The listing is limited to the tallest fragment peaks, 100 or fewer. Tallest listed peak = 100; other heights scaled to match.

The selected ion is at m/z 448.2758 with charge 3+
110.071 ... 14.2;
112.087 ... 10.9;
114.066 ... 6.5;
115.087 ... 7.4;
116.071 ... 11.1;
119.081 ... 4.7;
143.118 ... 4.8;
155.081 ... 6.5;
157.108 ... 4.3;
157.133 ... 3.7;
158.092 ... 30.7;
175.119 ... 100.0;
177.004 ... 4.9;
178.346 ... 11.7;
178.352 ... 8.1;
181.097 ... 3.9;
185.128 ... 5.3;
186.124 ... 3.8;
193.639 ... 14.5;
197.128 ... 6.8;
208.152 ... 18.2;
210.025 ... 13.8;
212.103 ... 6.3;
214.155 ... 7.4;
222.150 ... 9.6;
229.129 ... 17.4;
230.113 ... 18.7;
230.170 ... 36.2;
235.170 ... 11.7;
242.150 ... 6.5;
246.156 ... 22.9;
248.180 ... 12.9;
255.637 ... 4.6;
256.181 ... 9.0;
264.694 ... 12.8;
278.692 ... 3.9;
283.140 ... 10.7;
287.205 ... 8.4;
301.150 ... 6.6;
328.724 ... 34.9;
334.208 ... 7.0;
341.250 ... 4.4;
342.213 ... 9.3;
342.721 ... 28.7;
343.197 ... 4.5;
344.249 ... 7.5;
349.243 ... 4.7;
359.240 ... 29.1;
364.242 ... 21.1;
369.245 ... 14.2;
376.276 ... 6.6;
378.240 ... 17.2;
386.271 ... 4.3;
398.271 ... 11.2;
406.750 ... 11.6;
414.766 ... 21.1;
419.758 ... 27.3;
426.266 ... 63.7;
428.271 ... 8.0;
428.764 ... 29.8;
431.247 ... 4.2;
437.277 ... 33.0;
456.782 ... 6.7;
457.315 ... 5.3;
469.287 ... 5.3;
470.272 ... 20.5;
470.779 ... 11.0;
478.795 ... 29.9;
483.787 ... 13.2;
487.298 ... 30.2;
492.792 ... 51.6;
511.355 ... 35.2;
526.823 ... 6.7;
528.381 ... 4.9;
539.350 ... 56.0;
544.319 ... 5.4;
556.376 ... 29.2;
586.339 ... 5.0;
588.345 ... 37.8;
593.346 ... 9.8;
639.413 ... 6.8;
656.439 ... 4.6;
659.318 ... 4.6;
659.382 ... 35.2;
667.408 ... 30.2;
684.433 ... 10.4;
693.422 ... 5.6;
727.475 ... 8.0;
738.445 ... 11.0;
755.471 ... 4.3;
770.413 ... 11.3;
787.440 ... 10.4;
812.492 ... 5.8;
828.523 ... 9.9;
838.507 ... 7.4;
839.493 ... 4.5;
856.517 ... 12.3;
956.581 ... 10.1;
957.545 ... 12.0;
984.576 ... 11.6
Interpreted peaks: 175.119 (y1) | 246.156 (y2) | 359.240 (y3) | 487.298 (y4) | 588.345 (y5) | 659.382 (y6) | 787.440 (y7) | 957.545 (y9) | 386.271 (b1) | 193.639 (b1²⁺) | 222.150 (b2²⁺) | 556.376 (b3) | 278.692 (b3²⁺) | 684.433 (b4) | 342.721 (b4²⁺) | 755.471 (b5) | 378.240 (b5²⁺) | 856.517 (b6) | 428.764 (b6²⁺) | 984.576 (b7) | 492.792 (b7²⁺) | 157.108 (y1-H2O) | 158.092 (y1-NH3) | 229.129 (y2-NH3) | 342.213 (y3-NH3) | 469.287 (y4-H2O) | 470.272 (y4-NH3) | 770.413 (y7-NH3) | 426.266 (b2-NH3) | 539.350 (b3-NH3) | 667.408 (b4-NH3) | 334.208 (b4-NH3²⁺) | 738.445 (b5-NH3) | 838.507 (b6-H2O) | 839.493 (b6-NH3) | 419.758 (b6-H2O²⁺) | 483.787 (b7-H2O²⁺) | 528.381 (a3) | 656.439 (a4) | 727.475 (a5) | 828.523 (a6) | 956.581 (a7) | 157.133 (int LA-CO) | 185.128 (int LA) | 212.103 (int TQ-H2O) | 214.155 (int LQ-CO) | 230.113 (int TQ) | 242.150 (int LQ) | 283.140 (int QAT-H2O) | 301.150 (int QAT) | 343.197 (int TQL) | 112.087 (immonium R-NH3) | 230.170 (tag ion)
Possible sequences:
* [+229.1629]-RGLQATQLAR (confidence 99%)
Modifications: a TMT 6/10/11-plex tag on the N-terminus | Elemental formula: C54[13C]4H104N19[15N]O16 | Theoretical neutral mass: 1341.8044 Da | Precursor mass error: +0.9 ppm | Matched intensity: 66% | Backbone bonds with an ion: 9 of 9 | Species: Homo sapiens | Neutral mass: 1341.806 Da | Stretches of unproven order: none

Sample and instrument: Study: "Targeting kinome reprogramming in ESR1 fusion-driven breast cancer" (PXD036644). Organisms in this study: Homo sapiens and Mus musculus. Conditions of this sample: material: patient-derived xenograft tumor; clinical group: ER-positive breast cancer; fraction: 05. The enzyme used for digestion was trypsin. Acquisition details: instrument LTQ Orbitrap, fragmentation HCD.